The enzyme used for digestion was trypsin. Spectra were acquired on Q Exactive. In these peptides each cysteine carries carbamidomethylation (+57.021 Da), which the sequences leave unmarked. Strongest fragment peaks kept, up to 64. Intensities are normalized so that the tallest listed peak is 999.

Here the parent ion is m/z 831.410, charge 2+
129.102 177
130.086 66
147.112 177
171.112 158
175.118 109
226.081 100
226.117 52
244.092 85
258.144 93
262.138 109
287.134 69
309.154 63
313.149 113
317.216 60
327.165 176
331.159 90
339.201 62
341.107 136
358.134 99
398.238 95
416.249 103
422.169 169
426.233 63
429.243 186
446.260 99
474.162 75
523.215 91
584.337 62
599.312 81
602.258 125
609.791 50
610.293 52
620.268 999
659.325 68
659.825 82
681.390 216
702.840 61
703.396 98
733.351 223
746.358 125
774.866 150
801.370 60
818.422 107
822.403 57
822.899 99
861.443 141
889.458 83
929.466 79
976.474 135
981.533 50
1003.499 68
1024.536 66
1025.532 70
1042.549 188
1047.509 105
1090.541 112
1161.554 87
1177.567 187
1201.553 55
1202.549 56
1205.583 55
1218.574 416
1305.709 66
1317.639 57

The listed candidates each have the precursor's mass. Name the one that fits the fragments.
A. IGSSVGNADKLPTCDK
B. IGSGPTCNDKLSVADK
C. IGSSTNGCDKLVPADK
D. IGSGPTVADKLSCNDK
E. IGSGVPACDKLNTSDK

IGSSVGNADKLPTCDK, candidate A.

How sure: 0.99
Fragment matches: 129.102 -> y1-H2O, 130.086 -> y1-NH3, 147.112 -> y1, 171.112 -> b2, 258.144 -> b3, 262.138 -> y2, 327.165 -> b4-H2O, 331.159 -> internal-GSSV, 358.134 -> internal-GNAD, 422.169 -> y3, 426.233 -> b5-H2O, 474.162 -> internal-PTCD, 523.215 -> y4, 602.258 -> y5-H2O, 609.791 -> y11^2, 610.293 -> y11^2 iso1, 620.268 -> y5, 659.325 -> y12^2, 659.825 -> y12^2 iso1, 702.840 -> y13^2, 733.351 -> y6, 746.358 -> y14^2, 774.866 -> y15^2, 801.370 -> b9, 822.403 -> prec-H2O^2, 822.899 -> prec-NH3^2, 861.443 -> y7, 929.466 -> b10, 976.474 -> y8, 1024.536 -> b11-H2O, 1025.532 -> b11-H2O iso1, 1042.549 -> b11, 1047.509 -> y9, 1161.554 -> y10, 1201.553 -> y11-NH3, 1202.549 -> y11-NH3 iso1, 1218.574 -> y11, 1317.639 -> y12